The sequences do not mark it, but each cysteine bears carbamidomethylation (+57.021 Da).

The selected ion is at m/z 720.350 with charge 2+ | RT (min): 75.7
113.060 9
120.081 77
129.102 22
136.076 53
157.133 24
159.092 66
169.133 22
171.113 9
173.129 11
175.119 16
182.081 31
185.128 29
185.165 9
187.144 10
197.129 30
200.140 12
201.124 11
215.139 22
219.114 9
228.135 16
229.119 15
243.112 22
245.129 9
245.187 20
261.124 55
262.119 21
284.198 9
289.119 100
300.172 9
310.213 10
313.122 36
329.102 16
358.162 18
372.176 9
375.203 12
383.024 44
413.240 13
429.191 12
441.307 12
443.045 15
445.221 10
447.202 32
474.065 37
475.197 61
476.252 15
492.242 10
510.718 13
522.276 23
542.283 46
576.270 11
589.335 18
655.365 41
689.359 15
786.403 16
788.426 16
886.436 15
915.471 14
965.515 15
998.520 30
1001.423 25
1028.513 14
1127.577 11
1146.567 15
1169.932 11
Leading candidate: AIVEEIMQNVMY (confident)
Elemental formula: C63H102N14O20S2
Share of listed intensity explained: 24%
Bond coverage: 9 of 11
Cleavage: one end was not made by the enzyme
Identified fragments:
136.076 Y immonium
542.283 b5
655.365 b6
313.122 y2
182.081 y1
185.128 b2
157.133 a2
358.162 int. VEE
786.403 b7
1028.513 b9
413.240 b4
1127.577 b10
372.176 int. EEI
284.198 b3

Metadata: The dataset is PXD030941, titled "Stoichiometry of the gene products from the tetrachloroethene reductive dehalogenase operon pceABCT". The protease here was trypsin. Which instrument? Orbitrap Exploris 480.